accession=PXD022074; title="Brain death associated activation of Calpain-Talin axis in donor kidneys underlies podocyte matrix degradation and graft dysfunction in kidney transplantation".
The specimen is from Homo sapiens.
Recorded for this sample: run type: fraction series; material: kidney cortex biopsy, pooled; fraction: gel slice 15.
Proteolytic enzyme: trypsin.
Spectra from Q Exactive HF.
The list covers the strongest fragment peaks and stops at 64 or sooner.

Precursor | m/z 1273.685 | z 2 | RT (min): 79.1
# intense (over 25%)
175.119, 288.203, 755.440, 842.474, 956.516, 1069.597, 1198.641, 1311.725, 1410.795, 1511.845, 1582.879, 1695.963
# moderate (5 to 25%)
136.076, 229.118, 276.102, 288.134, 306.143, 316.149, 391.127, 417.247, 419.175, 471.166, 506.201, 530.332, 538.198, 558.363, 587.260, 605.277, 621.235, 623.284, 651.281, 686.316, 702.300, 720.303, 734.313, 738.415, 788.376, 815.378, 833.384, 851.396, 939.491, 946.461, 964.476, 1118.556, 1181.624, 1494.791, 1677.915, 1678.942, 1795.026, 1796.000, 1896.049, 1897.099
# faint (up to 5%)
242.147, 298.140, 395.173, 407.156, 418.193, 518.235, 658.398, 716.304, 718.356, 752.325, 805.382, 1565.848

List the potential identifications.
LDSMGFTVLATVLELNSPGAIELR
Probability: 99%

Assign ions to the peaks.
m/z 175.119: y1
m/z 288.203: y2
m/z 417.247: y3
m/z 530.332: y4
m/z 755.440: y7
m/z 842.474: y8
m/z 956.516: y9
m/z 1069.597: y10
m/z 1198.641: y11
m/z 1311.725: y12
m/z 1410.795: y13
m/z 1511.845: y14
m/z 1582.879: y15
m/z 1695.963: y16
m/z 1795.026: y17
m/z 229.118: b2
m/z 316.149: b3
m/z 651.281: b6
m/z 752.325: b7
m/z 851.396: b8
m/z 964.476: b9
m/z 738.415: y7-NH3
m/z 939.491: y9-NH3
m/z 1181.624: y11-NH3
m/z 1565.848: y15-NH3
m/z 1678.942: y16-NH3
m/z 298.140: b3-H2O
m/z 734.313: b7-H2O
m/z 833.384: b8-H2O
m/z 946.461: b9-H2O
m/z 1118.556: b11-H2O
m/z 623.284: a6
m/z 242.147: int(GAI)
m/z 276.102: int(SMG)
m/z 288.134: int(GFT-H2O)
m/z 306.143: int(GFT)
m/z 391.127: int(DSMG)